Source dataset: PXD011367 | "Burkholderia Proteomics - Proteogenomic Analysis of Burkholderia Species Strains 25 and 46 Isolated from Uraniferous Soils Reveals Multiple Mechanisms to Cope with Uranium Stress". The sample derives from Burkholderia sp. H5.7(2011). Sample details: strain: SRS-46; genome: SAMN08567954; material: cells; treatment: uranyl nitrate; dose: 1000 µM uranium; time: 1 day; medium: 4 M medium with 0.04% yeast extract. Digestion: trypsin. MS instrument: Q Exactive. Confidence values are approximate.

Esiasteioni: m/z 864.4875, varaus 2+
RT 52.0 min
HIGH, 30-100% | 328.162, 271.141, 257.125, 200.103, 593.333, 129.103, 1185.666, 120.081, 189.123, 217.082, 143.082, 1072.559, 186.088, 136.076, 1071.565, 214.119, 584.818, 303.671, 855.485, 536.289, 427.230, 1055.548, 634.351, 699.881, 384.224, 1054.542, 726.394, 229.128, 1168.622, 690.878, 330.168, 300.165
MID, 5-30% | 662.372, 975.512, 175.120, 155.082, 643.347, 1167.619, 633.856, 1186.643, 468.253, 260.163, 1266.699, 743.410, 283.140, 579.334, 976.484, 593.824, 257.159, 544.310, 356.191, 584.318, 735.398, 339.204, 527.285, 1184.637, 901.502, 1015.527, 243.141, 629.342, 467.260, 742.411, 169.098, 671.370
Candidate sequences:
* QAAITKELSEIVGGAAAV: 99%
Modifications: none; Monoisotopic mass: 1726.9465 Da; Precursor mass error: +8.1 ppm; Share of listed intensity explained: 41%; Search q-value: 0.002; Measured neutral mass: 1726.960 Da; Stretches of unproven order: Q1-A2, T5-E7, S9-E10, V12-A15, A17-V18
Ions assigned: 186.088 is int(GGA), 189.123 is y2, 200.103 is b2, 214.119 is int(VGG), 257.125 is int(GGAA), 260.163 is y3, 271.141 is b3, 330.168 is int(ELS), 384.224 is b4, 467.260 is b5-H2O, 527.285 is b10-H2O++, 536.289 is b10++, 544.310 is y7, 584.318 is b11-NH3++, 633.856 is b12-NH3++, 690.878 is b14-NH3++, 726.394 is b15-NH3++, 742.411 is b7, 855.485 is b8, 1054.542 is b10-NH3, 1055.548 is b10-NH3 13C, 1071.565 is b10, 1167.619 is b11-NH3, 1266.699 is b12-NH3